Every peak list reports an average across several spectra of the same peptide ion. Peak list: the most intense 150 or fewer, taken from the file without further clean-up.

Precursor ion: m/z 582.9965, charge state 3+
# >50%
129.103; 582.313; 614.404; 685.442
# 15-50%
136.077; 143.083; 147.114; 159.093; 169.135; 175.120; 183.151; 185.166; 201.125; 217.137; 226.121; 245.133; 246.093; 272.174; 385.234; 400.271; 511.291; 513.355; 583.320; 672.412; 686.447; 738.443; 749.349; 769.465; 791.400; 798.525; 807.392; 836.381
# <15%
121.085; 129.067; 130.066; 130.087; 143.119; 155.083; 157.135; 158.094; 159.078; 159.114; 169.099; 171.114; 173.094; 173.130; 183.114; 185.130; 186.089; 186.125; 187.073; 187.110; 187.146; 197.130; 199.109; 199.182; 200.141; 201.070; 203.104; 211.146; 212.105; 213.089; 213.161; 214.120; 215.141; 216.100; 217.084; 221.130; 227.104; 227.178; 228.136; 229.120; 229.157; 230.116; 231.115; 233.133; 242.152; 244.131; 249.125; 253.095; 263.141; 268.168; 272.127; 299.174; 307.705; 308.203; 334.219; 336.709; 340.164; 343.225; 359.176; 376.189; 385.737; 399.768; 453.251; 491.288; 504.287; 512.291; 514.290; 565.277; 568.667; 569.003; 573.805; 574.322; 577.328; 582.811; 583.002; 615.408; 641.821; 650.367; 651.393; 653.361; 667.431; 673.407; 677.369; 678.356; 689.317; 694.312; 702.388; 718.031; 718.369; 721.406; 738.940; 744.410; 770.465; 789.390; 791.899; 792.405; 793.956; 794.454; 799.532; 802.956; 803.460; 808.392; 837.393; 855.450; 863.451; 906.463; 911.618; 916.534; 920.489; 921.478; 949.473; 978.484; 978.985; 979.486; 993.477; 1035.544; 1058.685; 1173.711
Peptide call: (carb)-VESSKDFLIATLKPR, probability 99%
PTMs: carbamylation on the N-terminus
Molecular formula: C78H131N21O24
Matched intensity: 32%
Bonds covered: 12 of 14
Species: Escherichia coli
Order not shown by the fragments: S3-K5
Identified fragments: 143.083 -> b1, 158.094 -> y1-17, 175.120 -> y1, 244.131 -> a2, 272.127 -> b2, 272.174 -> y2, 307.705 -> y5(2+), 308.203 -> y5(2+) 13C, 334.219 -> y6-18(2+), 343.225 -> y6(2+), 376.189 -> internal DFL, 399.768 -> y7(2+), 400.271 -> y3, 504.287 -> internal KDFL, 513.355 -> y4, 577.328 -> parent-17(3+), 583.002 -> parent(3+), 614.404 -> y5, 615.408 -> y5 13C, 667.431 -> y6-18, 685.442 -> y6, 686.447 -> y6 13C, 689.317 -> b6, 738.443 -> y13(2+), 738.940 -> y13(2+) 13C, 793.956 -> y14-18(2+), 794.454 -> y14-18(2+) 13C, 798.525 -> y7, 799.532 -> y7 13C, 802.956 -> y14(2+), 803.460 -> y14(2+) 13C, 808.392 -> a7, 836.381 -> b7, 837.393 -> b7 13C, 911.618 -> y8, 921.478 -> a8, 949.473 -> b8, 1058.685 -> y9, 1173.711 -> y10

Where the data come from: Species sampled: Escherichia coli. Ions fragmented via HCD.